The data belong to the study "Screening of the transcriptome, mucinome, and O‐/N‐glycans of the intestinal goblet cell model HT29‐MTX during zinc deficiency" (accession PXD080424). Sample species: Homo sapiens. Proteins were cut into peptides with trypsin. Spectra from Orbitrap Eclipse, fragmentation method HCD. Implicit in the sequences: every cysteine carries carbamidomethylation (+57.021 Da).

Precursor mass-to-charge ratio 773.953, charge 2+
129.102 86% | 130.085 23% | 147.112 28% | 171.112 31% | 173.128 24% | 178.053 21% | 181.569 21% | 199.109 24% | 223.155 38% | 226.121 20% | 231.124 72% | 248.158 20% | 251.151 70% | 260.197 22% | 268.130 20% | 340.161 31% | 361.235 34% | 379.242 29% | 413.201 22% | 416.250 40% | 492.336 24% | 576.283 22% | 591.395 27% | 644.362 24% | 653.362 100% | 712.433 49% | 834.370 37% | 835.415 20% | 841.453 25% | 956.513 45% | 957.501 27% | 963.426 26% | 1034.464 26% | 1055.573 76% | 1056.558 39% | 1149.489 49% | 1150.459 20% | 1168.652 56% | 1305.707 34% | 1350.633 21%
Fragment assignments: 147.112 [y1], 260.197 [y2], 712.433 [y6], 956.513 [y8], 1055.573 [y9], 1168.652 [y10], 1305.707 [y11], 653.362 [y11++], 379.242 [b3], 492.336 [b4], 591.395 [b5], 644.362 [b11++], 129.102 [y1-H2O], 130.085 [y1-NH3], 361.235 [b3-H2O], 223.155 [int HL-CO], 251.151 [int HL], 340.161 [int PQN]
Putative peptide: LKHLVDEPQNLIK
Est. probability: 99%
Alternatives: nothing close
PTMs: none | Molecular formula: C70H119N19O20 | Calculated monoisotopic mass: 1545.8879 Da | Share of listed intensity explained: 56% | Bonds covered: 7 of 12 | Protein match: Albumin (ALB, P02769) | Protein's organism: Bos taurus | Residues whose order the peaks leave open: L1-K2, D6-E7, P8-L11